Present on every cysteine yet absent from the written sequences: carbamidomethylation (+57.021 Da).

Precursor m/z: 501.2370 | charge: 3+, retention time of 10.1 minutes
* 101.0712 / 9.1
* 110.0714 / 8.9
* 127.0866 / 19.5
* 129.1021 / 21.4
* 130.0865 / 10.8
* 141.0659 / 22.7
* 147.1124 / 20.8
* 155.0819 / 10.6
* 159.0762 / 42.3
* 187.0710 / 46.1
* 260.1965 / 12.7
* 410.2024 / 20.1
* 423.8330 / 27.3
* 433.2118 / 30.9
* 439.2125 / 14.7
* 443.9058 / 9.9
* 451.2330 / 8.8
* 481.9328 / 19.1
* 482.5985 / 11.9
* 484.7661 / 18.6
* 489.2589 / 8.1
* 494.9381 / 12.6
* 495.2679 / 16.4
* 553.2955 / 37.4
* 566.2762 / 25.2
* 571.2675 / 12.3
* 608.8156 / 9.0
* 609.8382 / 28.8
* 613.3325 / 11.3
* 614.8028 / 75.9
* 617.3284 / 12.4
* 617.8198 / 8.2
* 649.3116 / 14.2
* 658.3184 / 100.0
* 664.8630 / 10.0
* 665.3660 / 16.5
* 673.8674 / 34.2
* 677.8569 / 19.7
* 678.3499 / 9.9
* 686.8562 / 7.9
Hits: {"GESPTECKSHELK": "high, 99%"}
Modifications: only the fixed ones
Monoisotopic mass: 1500.6879 Da
Mass error: +0.9 ppm
Bonds covered: 7 of 12
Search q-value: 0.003
Residues the ladder does not order: G1-E2, T5-E6, C7-K8, S9-E11
Identified fragments: 110.0714 H immonium | 129.1021 y1-H2O | 130.0865 y1-NH3 | 147.1124 y1 | 159.0762 a2 | 187.0710 b2 | 260.1965 y2 | 410.2024 y10 3+ | 439.2125 y11 3+ | 451.2330 y7 2+ | 566.2762 y9 2+ | 613.3325 y5 | 614.8028 y10 2+ | 649.3116 y11-H2O 2+ | 658.3184 y11 2+

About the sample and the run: Conditions of this sample: run type: standard; material: synthetic tryptic peptide pool. How were the spectra acquired? On Orbitrap Fusion ETD, using HCD. Sample: chemically synthesised peptides.